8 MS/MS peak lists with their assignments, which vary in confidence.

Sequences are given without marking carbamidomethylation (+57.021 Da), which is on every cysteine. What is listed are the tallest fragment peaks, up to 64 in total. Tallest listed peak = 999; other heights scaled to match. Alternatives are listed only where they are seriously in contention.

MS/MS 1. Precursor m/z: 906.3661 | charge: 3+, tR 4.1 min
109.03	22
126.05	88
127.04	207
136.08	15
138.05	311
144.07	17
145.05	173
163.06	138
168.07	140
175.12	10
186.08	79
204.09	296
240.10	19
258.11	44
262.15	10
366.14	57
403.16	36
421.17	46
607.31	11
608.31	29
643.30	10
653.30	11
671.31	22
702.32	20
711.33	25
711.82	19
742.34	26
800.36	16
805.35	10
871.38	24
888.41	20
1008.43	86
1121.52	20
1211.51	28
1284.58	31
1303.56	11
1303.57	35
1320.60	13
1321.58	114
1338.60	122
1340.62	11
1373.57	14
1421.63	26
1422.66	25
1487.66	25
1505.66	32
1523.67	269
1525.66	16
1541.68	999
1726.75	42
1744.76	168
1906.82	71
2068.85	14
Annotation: 175.12 = y(1) +R, 262.15 = y(2) +S, 805.35 = y(6), 258.11 = b(2) +EQ, 421.17 = b(3) +Y, 671.31 = b(5) +IH, 800.36 = b(6) +E, 240.10 = b(2)-18, 403.16 = b(3)-18, 653.30 = b(5)-18, 138.05 = ox HexNAc fragment, 144.07 = ox HexNAc fragment, 168.07 = ox HexNAc-2H2O, 186.08 = ox HexNAc-H2O, 204.09 = ox HexNAc, 366.14 = ox HexHexNAc, 1338.60 = Y0, 1541.68 = Y1, 1744.76 = Y2, 1906.82 = Y3, 2068.85 = Y4, 136.08 = imm(Y)
Match: EQYIHEN[+1378.4757]YSR
Assignment confidence: high
Backbone bonds with an ion: 7 of 9

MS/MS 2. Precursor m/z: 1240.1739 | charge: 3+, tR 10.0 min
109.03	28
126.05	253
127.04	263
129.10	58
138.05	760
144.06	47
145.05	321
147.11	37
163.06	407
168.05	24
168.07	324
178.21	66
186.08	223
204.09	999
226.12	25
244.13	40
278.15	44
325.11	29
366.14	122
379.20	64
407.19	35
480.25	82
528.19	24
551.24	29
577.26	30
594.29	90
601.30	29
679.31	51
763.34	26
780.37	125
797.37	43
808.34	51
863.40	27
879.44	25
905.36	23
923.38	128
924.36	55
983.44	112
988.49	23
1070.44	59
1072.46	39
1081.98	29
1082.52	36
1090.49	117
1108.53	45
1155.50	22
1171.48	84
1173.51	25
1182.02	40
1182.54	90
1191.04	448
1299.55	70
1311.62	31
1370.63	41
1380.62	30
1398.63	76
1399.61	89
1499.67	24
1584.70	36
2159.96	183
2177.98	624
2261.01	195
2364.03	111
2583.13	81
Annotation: 147.11 = y(1) +K, 278.15 = y(2) +M, 379.20 = y(3) +T, 480.25 = y(4) +T, 594.29 = y(5) +N, 780.37 = y(6) +W, 879.44 = y(7) +V, 1108.53 = y(9) +TQ, 1370.63 = y(11) +DF, 1499.67 = y(12) +E, 244.13 = b(2) +KD, 407.19 = b(3) +Y, 551.24 = b(5) +GS, 679.31 = b(6) +Q, 808.34 = b(7) +E, 923.38 = b(8) +D, 1070.44 = b(9) +F, 1171.48 = b(10) +T, 1299.55 = b(11) +Q, 1398.63 = b(12) +V, 1584.70 = b(13) +W, 129.10 = y(1)-18, 577.26 = y(5)-17, 763.34 = y(6)-17, 226.12 = b(2)-18, 905.36 = b(8)-18, 1380.62 = b(12)-18, 138.05 = ox HexNAc fragment, 144.06 = ox HexNAc fragment, 168.07 = ox HexNAc-2H2O, 186.08 = ox HexNAc-H2O, 204.09 = ox HexNAc, 366.14 = ox HexHexNAc, 528.19 = ox Hex2HexNAc, 1191.04 = Y1(2+), 2177.98 = Y0
Match: KDYGSQEDFTQVWN[+1540.5285]TTMK
Assignment confidence: high
Backbone bonds with an ion: 15 of 17

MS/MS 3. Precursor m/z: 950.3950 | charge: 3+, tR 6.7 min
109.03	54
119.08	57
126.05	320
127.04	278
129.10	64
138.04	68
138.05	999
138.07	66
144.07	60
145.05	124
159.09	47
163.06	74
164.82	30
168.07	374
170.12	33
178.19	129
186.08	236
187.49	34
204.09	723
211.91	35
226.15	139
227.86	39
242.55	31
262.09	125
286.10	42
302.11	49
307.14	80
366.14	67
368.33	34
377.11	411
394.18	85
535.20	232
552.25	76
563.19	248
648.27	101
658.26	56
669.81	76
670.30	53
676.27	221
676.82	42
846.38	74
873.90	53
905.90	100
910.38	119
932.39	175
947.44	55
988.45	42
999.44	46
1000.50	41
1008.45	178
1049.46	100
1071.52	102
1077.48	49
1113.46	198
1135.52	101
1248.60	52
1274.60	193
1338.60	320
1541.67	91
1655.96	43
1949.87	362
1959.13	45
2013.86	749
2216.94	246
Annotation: 307.14 = y(2) +CK, 394.18 = y(3) +S, 552.25 = y(5) +SA, 910.38 = y(8) +PNM[+15.9949], 1135.52 = y(10) +PK, 1248.60 = y(11) +L, 262.09 = b(2) +TC, 377.11 = b(3) +D, 563.19 = b(4) +W, 676.27 = b(5) +L, 129.10 = y(1)-18, 846.38 = y(14)-18(2+), 658.26 = b(5)-18, 535.20 = a(4), 138.05 = ox HexNAc fragment, 144.07 = ox HexNAc fragment, 168.07 = ox HexNAc-2H2O, 186.08 = ox HexNAc-H2O, 204.09 = ox HexNAc, 366.14 = ox HexHexNAc, 905.90 = Y0(2+), 2013.86 = Y1, 2216.94 = Y2, 226.15 = int PK, 302.11 = int DW, 159.09 = imm(W)
Match: TCDWLPKPNM[+15.9949]SASCK with an N-glycan of about 1038 Da, composition not settled
Assignment confidence: high

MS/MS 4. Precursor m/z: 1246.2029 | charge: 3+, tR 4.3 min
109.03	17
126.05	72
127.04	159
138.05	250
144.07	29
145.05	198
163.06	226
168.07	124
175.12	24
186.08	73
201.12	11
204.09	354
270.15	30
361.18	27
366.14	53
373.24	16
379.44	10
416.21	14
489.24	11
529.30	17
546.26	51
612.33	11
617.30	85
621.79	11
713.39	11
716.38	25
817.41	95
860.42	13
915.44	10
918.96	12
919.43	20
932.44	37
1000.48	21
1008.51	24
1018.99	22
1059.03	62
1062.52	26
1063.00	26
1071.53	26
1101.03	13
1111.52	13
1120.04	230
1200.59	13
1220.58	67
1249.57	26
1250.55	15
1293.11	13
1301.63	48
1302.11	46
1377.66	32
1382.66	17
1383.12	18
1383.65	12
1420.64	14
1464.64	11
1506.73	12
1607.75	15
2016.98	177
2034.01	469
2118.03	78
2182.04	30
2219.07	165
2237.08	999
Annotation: 175.12 = y(1) +R, 361.18 = y(3) +GE, 489.24 = y(4) +Q, 546.26 = y(5) +G, 617.30 = y(6) +A, 817.41 = y(8) +TV, 932.44 = y(9) +D, 201.12 = b(2) +IS, 529.30 = b(5) +SLQ, 270.15 = b(3)-18, 612.33 = b(6)-18, 1301.63 = b(12)-17, 138.05 = ox HexNAc fragment, 144.07 = ox HexNAc fragment, 168.07 = ox HexNAc-2H2O, 186.08 = ox HexNAc-H2O, 204.09 = ox HexNAc, 366.14 = ox HexHexNAc, 1220.58 = Y2(2+), 2034.01 = Y0, 2237.08 = Y1, 416.21 = int SSLQ
Match: ISSLQTTEKN[+1702.5813]DTVAGQGER
Assignment confidence: high
Backbone bonds with an ion: 9 of 18

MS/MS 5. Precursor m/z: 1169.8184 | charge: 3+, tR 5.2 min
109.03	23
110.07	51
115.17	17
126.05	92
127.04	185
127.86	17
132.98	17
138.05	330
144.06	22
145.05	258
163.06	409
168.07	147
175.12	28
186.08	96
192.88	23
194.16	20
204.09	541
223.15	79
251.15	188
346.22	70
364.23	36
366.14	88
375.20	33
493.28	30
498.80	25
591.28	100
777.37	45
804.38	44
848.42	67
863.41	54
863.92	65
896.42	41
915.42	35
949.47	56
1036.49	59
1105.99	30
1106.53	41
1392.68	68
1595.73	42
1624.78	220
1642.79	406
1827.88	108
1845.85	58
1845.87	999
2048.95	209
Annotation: 175.12 = y(1) +R, 375.20 = y(3) +AE, 591.28 = y(5) +SE, 777.37 = y(7) +SV, 848.42 = y(8) +A, 949.47 = y(9) +T, 1036.49 = y(10) +S, 1392.68 = y(13) +LEN, 251.15 = b(2) +HL, 364.23 = b(3) +L, 493.28 = b(4) +E, 346.22 = b(3)-18, 223.15 = a(2), 138.05 = ox HexNAc fragment, 144.06 = ox HexNAc fragment, 168.07 = ox HexNAc-2H2O, 186.08 = ox HexNAc-H2O, 204.09 = ox HexNAc, 366.14 = ox HexHexNAc, 1642.79 = Y0, 1845.87 = Y1, 2048.95 = Y2, 110.07 = imm(H)
Match: HLLEN[+1864.6342]STASVSEAER
Assignment confidence: high
Backbone bonds with an ion: 10 of 14

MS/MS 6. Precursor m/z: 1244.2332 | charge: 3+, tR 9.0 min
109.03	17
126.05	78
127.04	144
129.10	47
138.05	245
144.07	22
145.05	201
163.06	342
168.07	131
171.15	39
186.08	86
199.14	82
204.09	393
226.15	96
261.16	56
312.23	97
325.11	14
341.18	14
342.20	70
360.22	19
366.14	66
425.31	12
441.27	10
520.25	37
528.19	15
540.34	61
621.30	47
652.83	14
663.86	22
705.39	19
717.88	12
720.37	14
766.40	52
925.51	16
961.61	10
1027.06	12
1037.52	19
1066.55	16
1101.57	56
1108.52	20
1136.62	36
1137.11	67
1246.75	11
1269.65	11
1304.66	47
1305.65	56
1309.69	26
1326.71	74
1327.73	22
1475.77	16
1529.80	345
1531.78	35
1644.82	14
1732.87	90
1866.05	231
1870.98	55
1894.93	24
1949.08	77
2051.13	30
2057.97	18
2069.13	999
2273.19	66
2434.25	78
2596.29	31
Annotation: 261.16 = y(2) +NK, 360.22 = y(3) +V, 520.25 = y(4) +C, 621.30 = y(5) +T, 720.37 = y(6) +V, 1101.57 = y(10), 1326.71 = y(12) +PK, 663.86 = y(12)(2+), 199.14 = b(2) +VV, 312.23 = b(3) +L, 425.31 = b(4) +L, 540.34 = b(5) +D, 961.61 = b(9), 129.10 = y(1)-18, 1309.69 = y(12)-17, 171.15 = a(2), 138.05 = ox HexNAc fragment, 144.07 = ox HexNAc fragment, 168.07 = ox HexNAc-2H2O, 186.08 = ox HexNAc-H2O, 204.09 = ox HexNAc, 366.14 = ox HexHexNAc, 528.19 = ox Hex2HexNAc, 1136.62 = Y2(2+), 1866.05 = Y0, 2069.13 = Y1, 2434.25 = Y3, 2596.29 = Y4, 226.15 = int PK, 341.18 = int DPK, 342.20 = int LLD, 441.27 = int VLLD, 1137.11 = Y2(2+) iso1
Match: VVLLDPKPVAN[+1864.6342]VTCVNK
Assignment confidence: high
Backbone bonds with an ion: 11 of 16

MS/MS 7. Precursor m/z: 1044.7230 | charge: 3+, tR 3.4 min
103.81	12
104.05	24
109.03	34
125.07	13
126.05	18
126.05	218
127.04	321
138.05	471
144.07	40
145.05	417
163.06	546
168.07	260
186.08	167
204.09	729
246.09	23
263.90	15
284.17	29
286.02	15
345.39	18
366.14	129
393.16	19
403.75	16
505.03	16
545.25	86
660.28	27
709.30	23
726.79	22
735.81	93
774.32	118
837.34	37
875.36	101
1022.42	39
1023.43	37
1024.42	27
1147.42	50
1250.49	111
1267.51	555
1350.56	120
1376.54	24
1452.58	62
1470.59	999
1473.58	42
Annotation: 284.17 = y(2) +HK, 545.25 = y(4) +TC, 660.28 = y(5) +D, 774.32 = y(7) +GG, 875.36 = y(8) +T, 1022.42 = y(9) +F, 246.09 = b(2) +MN, 393.16 = b(3) +F, 138.05 = ox HexNAc fragment, 144.07 = ox HexNAc fragment, 168.07 = ox HexNAc-2H2O, 186.08 = ox HexNAc-H2O, 204.09 = ox HexNAc, 366.14 = ox HexHexNAc, 735.81 = Y1(2+), 837.34 = Y2(2+), 1267.51 = Y0, 1470.59 = Y1, 104.05 = imm(M)
Match: MN[+1864.6342]FTGGDTCHK
Assignment confidence: high
Backbone bonds with an ion: 6 of 10

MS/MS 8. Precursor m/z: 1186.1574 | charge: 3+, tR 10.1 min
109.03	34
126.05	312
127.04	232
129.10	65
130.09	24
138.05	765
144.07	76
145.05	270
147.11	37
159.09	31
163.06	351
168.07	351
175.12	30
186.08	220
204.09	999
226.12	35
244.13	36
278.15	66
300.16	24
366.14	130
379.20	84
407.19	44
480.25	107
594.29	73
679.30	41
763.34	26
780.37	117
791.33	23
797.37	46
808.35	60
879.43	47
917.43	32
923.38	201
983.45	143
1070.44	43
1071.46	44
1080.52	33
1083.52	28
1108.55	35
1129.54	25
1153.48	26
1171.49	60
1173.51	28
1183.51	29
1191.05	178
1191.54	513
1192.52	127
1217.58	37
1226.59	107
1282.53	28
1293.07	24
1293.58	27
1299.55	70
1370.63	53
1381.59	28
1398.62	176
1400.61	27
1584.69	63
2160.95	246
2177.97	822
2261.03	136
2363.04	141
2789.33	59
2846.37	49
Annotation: no ion series assigned
Match: unassigned

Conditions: The proteins underwent trypsin digestion. Data acquired on Orbitrap Fusion Lumos.